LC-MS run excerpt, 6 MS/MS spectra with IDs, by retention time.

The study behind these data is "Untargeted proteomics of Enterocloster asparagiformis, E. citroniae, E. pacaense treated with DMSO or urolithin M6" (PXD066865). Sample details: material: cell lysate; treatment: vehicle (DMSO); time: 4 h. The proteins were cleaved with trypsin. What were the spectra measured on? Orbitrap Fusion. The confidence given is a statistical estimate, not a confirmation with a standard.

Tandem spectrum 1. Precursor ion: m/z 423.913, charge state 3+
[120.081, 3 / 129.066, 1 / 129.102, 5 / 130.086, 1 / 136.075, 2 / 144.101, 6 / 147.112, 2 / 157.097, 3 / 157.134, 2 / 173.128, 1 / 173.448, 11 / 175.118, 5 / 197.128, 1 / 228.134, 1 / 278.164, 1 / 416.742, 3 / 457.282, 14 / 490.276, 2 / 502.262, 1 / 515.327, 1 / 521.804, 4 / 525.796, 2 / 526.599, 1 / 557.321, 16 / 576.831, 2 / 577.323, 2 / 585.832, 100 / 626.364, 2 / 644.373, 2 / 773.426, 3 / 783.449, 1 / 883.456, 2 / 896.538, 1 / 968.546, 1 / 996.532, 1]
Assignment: VGAELREINIR (prob. 99%)
Elemental formula: C54H96N18O17; Matched intensity: 77%; Precursor neutral mass: 1268.717 Da
Annotation: 129.066 [int GA]; 129.102 [a2]; 157.097 [b2]; 175.118 [y1]; 228.134 [b3]; 457.282 [y7^2]; 515.327 [y4]; 521.804 [y8^2]; 557.321 [y9^2]; 576.831 [y10-H2O^2]; 577.323 [y10-NH3^2]; 585.832 [y10^2]; 626.364 [b6]; 644.373 [y5]; 783.449 [y6-NH3]

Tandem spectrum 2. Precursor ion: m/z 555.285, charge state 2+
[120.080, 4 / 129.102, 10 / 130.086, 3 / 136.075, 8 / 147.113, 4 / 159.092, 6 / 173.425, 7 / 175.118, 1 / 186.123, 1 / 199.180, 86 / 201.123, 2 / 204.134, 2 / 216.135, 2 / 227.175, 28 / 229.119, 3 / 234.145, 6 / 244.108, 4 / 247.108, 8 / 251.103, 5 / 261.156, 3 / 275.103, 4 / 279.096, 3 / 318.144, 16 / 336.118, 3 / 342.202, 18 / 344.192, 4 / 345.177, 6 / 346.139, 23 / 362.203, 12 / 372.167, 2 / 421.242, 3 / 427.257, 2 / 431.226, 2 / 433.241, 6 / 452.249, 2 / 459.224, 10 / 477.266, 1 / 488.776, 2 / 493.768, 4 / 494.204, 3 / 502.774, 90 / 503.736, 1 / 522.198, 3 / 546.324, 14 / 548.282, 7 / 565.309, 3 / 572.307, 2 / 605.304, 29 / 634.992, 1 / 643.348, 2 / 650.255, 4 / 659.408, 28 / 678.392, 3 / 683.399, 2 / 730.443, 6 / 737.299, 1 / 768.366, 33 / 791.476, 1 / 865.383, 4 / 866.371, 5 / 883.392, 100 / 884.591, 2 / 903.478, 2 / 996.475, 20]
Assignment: LLDYGWQSK (prob. 99%)
Elemental formula: C52H76N12O15; Matched intensity: 61%; Precursor neutral mass: 1108.555 Da
Annotation: 129.102 [y1-H2O]; 130.086 [y1-NH3]; 136.075 [Y immonium]; 147.113 [y1]; 159.092 [W immonium]; 199.180 [a2]; 201.123 [int LD-CO]; 216.135 [y2-H2O]; 227.175 [b2]; 229.119 [int LD]; 234.145 [y2]; 244.108 [int GW]; 251.103 [int DY-CO]; 279.096 [int DY]; 336.118 [int DYG]; 342.202 [b3]; 344.192 [y3-H2O]; 345.177 [y3-NH3]; 362.203 [y3]; 372.167 [int GWQ]; 522.198 [int DYGW]; 548.282 [y4]; 605.304 [y5]; 768.366 [y6]; 865.383 [y7-H2O]; 866.371 [y7-NH3]; 883.392 [y7]; 996.475 [y8]

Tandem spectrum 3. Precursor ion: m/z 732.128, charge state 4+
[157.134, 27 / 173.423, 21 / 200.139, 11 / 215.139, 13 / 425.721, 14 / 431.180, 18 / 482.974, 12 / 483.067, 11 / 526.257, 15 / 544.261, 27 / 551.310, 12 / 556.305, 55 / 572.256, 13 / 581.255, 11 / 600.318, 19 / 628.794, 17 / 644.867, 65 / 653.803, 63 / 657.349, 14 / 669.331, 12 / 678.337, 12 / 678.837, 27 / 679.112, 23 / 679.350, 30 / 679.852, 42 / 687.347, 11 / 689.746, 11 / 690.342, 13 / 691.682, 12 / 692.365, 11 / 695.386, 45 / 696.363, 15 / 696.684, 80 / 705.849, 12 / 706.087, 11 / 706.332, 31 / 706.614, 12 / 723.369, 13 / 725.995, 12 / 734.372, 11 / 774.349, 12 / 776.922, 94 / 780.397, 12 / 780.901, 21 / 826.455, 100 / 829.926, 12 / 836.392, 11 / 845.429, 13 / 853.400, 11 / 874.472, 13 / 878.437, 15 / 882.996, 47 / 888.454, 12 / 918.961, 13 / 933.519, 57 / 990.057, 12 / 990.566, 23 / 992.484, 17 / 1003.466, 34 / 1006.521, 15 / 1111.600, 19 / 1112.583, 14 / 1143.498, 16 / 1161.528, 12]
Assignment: AIDEM[Oxidation]QDQITIVYTPLHGTGNIPARR (prob. 90%)
Elemental formula: C126H205N37O41S; Matched intensity: 36%; Precursor neutral mass: 2924.483 Da
Annotation: 157.134 [a2]; 551.310 [y15^3]; 644.867 [y12^2]; 695.386 [y13^2]; 776.922 [y14^2]; 826.455 [y15^2]; 874.472 [y16-NH3^2]; 882.996 [y16^2]; 933.519 [y17^2]; 990.057 [y18^2]; 990.566 [y18^2 13C]; 1111.600 [y20^2]; 1143.498 [b10-H2O]; 1161.528 [b10]

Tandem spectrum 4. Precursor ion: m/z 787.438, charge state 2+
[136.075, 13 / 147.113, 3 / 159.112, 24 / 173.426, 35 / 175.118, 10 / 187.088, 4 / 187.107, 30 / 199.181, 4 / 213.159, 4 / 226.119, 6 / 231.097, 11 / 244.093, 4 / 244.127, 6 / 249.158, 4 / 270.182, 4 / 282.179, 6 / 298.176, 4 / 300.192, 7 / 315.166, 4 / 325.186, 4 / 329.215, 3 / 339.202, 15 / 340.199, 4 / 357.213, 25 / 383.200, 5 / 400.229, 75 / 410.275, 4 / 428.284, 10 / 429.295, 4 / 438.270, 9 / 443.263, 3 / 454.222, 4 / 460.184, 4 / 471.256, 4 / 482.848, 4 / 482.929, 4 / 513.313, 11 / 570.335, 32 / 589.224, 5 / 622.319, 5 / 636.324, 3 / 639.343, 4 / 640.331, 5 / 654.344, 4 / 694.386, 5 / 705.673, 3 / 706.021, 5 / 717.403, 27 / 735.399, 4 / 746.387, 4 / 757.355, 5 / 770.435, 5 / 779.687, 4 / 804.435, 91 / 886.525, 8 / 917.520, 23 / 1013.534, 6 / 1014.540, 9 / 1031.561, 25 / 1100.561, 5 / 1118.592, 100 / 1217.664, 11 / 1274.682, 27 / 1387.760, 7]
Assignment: SVLGVSNISFGLPQR (prob. 99%)
Elemental formula: C70H116N20O21; Matched intensity: 76%; Precursor neutral mass: 1572.861 Da
Annotation: 159.112 [a2]; 175.118 [y1]; 187.107 [b2]; 213.159 [int VL]; 226.119 [int PQ]; 244.127 [int GVS]; 270.182 [int VLG]; 282.179 [b3-H2O]; 300.192 [b3]; 315.166 [int SNI]; 329.215 [a4]; 339.202 [b4-H2O]; 357.213 [b4]; 383.200 [y3-NH3]; 400.229 [y3]; 438.270 [b5-H2O]; 513.313 [y4]; 570.335 [y5]; 639.343 [b7-H2O]; 640.331 [b7-NH3]; 694.386 [y13^2]; 717.403 [y6]; 770.435 [b8]; 804.435 [y7]; 917.520 [y8]; 1014.540 [y9-NH3]; 1031.561 [y9]; 1118.592 [y10]; 1217.664 [y11]; 1274.682 [y12]; 1387.760 [y13]

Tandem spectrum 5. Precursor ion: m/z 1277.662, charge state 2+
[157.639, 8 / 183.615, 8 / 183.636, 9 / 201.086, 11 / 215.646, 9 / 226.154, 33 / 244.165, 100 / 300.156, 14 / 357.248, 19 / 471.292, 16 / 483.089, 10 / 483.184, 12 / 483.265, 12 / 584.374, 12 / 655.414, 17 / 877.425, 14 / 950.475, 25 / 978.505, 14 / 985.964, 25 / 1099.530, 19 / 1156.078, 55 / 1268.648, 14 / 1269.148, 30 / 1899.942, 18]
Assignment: AEVLNEALC[+58.0055]NARVESIEALNIPK (prob. 90%)
Precursor neutral mass: 2553.309 Da
Annotation: 201.086 [b2]; 226.154 [y2-H2O]; 244.165 [y2]; 300.156 [b3]; 357.248 [y3]; 471.292 [y4]; 584.374 [y5]; 655.414 [y6]; 877.425 [b16-NH3^2]; 985.964 [b18^2]; 1099.530 [b20^2]; 1156.078 [b21^2]; 1268.648 [prec-H2O^2]; 1269.148 [prec-NH3^2]

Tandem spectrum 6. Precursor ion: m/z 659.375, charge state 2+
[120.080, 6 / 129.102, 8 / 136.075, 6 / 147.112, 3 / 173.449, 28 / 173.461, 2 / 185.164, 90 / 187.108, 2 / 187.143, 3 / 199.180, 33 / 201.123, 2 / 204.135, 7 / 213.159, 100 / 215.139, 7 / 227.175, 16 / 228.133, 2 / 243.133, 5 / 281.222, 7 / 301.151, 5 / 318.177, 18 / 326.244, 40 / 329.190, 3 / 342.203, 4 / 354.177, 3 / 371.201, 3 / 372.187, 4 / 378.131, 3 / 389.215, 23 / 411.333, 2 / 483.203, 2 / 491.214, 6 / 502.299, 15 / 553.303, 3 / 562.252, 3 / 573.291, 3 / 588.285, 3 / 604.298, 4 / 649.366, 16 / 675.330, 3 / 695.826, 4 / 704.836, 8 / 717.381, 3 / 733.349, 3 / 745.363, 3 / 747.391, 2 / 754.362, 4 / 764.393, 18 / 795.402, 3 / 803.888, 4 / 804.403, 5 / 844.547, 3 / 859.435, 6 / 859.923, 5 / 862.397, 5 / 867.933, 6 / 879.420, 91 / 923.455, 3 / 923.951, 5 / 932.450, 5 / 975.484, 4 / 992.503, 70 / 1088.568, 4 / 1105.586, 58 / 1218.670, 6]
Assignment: VLLIDDFLANGK (prob. 99%)
Elemental formula: C61H100N14O18; Matched intensity: 80%; Precursor neutral mass: 1316.735 Da
Annotation: 120.080 [F immonium]; 129.102 [y1-H2O]; 147.112 [y1]; 185.164 [a2]; 187.108 [y2-NH3]; 199.180 [int LL-CO]; 204.135 [y2]; 213.159 [b2]; 227.175 [int LL]; 301.151 [y3-NH3]; 318.177 [y3]; 326.244 [b3]; 342.203 [int LID]; 371.201 [y4-H2O]; 372.187 [y4-NH3]; 378.131 [int DDF]; 389.215 [y4]; 491.214 [int IDDF]; 502.299 [y5]; 553.303 [y10^2]; 649.366 [y6]; 764.393 [y7]; 862.397 [y8-NH3]; 879.420 [y8]; 975.484 [y9-NH3]; 992.503 [y9]; 1088.568 [y10-NH3]; 1105.586 [y10]; 1218.670 [y11]